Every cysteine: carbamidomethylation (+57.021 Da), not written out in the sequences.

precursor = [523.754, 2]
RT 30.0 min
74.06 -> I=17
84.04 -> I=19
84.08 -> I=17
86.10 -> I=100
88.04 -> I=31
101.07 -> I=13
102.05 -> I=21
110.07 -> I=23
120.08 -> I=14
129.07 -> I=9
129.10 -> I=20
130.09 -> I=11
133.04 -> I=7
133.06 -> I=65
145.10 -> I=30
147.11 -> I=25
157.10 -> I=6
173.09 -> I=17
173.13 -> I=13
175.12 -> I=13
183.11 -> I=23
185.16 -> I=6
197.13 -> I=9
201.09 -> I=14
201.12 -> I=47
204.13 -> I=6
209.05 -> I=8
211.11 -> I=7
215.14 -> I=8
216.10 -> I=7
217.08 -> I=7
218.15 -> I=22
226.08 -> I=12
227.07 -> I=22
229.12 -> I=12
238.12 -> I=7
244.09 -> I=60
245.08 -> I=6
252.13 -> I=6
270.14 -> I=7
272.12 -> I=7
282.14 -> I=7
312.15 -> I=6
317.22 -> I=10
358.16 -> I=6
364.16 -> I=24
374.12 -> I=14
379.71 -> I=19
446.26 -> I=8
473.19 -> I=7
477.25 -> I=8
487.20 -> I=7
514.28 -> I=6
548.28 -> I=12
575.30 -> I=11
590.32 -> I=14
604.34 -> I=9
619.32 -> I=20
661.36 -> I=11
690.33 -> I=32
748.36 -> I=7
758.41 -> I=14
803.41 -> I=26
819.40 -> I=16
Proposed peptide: DQIDEEVAK (0.99)
Molecular formula: C43H71N11O19
Explained intensity: 51%
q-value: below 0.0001
Species: Sparus aurata
Precursor neutral mass: 1045.493 Da
Order not shown by the fragments: D1-Q2
Assignments: 147.11 y1, 218.15 y2, 317.22 y3, 446.26 y4, 575.30 y5, 690.33 y6, 803.41 y7, 244.09 b2, 129.10 y1-18, 130.09 y1-17, 201.12 y2-17, 226.08 b2-18, 227.07 b2-17, 88.04 a1, 216.10 a2, 358.16 internal-IDE, 374.12 internal-DEE, 473.19 internal-DEEV, 487.20 internal-IDEE, 84.04 imm E-18, 84.08 imm K-17, 86.10 imm L/I, 101.07 imm Q, 102.05 imm E

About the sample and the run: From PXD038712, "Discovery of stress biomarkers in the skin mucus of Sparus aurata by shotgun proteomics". Source organism: Sparus aurata. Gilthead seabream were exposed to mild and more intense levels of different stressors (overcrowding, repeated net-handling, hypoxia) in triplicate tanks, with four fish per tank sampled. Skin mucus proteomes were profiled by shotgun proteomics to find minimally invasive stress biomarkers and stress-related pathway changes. The sample: material: skin mucus; treatment: hypoxia. Proteins were cut into peptides with trypsin. MS instrument: Q Exactive.